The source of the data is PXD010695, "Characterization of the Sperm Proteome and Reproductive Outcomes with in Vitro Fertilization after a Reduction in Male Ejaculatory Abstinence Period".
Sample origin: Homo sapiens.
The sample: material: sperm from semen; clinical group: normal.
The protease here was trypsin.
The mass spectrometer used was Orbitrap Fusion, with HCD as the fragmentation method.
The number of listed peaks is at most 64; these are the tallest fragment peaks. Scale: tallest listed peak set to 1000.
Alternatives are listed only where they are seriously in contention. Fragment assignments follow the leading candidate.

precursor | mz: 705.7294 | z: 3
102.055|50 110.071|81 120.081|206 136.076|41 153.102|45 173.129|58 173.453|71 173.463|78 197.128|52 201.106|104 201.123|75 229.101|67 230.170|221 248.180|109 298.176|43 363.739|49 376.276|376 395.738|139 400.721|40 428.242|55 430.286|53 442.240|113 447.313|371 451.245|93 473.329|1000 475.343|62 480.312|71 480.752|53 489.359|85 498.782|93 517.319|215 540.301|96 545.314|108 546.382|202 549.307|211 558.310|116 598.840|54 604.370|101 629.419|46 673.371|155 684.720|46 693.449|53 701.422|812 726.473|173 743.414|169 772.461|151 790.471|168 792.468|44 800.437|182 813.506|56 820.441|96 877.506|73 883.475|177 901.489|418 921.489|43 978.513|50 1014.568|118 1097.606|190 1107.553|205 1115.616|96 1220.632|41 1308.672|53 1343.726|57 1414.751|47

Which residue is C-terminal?
Lysine, K.

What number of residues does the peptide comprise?
The peptide has 16 residues.

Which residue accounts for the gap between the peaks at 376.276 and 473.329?
Gap 97.053: proline (P), residue mass 97.053.

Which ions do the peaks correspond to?
376.276 (y1 +K[TMT6plex]); 473.329 (y2 +P); 604.370 (y3 +M); 701.422 (y4 +P); 772.461 (y5 +A); 430.286 (b2 +[TMT6plex]-SL); 517.319 (b3 +S); 743.414 (b5 +PE); 800.437 (b6 +G); 901.489 (b7 +T); 1014.568 (b8 +L); 1115.616 (b9 +T); 1343.726 (b11 +VE); 1414.751 (b12 +A); 883.475 (b7-H2O); 1097.606 (b9-H2O); 173.129 (int. LS-CO); 201.106 (int. PM-CO); 201.123 (int. LS); 229.101 (int. PM); 298.176 (int. LSP); 102.055 (imm E); 230.170 (whole tag)

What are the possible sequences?
[TMT6plex]-SLSPEGTLTVEAPMPK[TMT6plex] (99%)